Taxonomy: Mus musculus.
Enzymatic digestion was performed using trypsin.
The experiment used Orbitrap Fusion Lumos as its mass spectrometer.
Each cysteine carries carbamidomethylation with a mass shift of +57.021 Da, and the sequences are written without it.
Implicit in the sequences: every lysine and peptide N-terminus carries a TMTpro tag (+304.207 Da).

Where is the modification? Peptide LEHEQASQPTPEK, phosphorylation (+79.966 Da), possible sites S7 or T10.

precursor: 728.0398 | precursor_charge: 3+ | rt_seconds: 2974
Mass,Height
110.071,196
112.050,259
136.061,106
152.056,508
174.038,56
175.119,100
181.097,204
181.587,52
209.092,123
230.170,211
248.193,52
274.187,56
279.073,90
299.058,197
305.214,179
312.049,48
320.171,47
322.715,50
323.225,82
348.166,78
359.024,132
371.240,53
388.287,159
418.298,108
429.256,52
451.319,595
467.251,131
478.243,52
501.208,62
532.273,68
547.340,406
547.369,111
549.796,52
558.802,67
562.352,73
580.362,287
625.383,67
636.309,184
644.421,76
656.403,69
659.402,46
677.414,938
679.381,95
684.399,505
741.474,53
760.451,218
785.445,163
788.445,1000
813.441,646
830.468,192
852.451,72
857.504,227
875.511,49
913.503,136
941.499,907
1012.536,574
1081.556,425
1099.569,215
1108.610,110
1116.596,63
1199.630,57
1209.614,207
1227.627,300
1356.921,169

Judged by y5++ at 478.243, b7 at 1099.569 and b8 at 1227.627, the fit is to T10 and not to S7. So it is T10: LEHEQASQPT(ph)PEK.

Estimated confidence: very high
What each peak is: 110.071 imm. H; 279.073 int. PT(ph); 305.214 whole tag; 418.298 b1; 429.256 y5-H3PO4++; 451.319 y1; 478.243 y5++; 547.340 b2; 562.352 y2-H2O; 580.362 y2; 656.403 a3; 659.402 y3-H2O; 677.414 y3; 684.399 b3; 760.451 y4-H3PO4; 785.445 a4; 813.441 b4; 857.504 y5-H3PO4; 913.503 a5; 941.499 b5; 1012.536 b6; 1081.556 b7-H2O; 1099.569 b7; 1199.630 a8; 1209.614 b8-H2O; 1227.627 b8